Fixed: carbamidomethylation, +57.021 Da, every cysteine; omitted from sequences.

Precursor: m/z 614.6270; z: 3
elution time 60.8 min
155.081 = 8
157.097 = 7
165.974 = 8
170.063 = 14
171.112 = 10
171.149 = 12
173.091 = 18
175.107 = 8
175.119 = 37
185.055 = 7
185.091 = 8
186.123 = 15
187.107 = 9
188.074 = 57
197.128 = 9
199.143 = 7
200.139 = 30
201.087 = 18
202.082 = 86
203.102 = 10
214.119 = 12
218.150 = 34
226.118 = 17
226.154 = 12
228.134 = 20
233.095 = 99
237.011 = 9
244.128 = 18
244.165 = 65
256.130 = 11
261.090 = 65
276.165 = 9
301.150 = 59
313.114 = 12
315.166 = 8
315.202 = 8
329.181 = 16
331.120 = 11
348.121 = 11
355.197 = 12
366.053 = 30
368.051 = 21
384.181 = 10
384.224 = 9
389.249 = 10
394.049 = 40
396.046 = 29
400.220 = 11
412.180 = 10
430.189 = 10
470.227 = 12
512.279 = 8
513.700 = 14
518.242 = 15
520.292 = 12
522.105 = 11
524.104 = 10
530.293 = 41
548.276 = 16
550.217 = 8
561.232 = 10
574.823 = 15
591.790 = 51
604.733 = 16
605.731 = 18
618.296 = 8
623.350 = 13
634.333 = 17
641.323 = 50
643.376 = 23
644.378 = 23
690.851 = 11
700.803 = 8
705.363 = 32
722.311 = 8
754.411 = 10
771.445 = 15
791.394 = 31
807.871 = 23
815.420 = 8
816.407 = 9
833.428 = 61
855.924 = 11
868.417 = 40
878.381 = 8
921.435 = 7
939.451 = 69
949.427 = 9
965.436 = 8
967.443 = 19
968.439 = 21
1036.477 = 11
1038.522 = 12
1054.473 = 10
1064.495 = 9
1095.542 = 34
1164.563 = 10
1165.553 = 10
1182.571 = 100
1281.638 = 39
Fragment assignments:
* 175.119 = y1 +R
* 276.165 = y2 +T
* 518.242 = y9++
* 700.803 = y12++ +SYD
* 807.871 = y14++ +TL
* 228.134 = b2 +NI
* 329.181 = b3 +T
* 200.139 = a2
* 921.435 = prec++
Rank 1: NITLSYDGRNSDTETR, probability 90%
Modifications: none | Calculated mass: 1840.8551 Da | Mass error: +2.2 ppm | Taxon: Ruegeria pomeroyi | Order taken from the database: N1-I2, S5-D7, G8-E14

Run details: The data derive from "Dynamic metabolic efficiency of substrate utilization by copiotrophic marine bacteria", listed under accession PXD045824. The study covers Alteromonas macleodii and Ruegeria pomeroyi DSS-3. The sample: strain: DSS-3; material: cells; medium: acetate. The digesting enzyme was trypsin. The instrument was Orbitrap Fusion.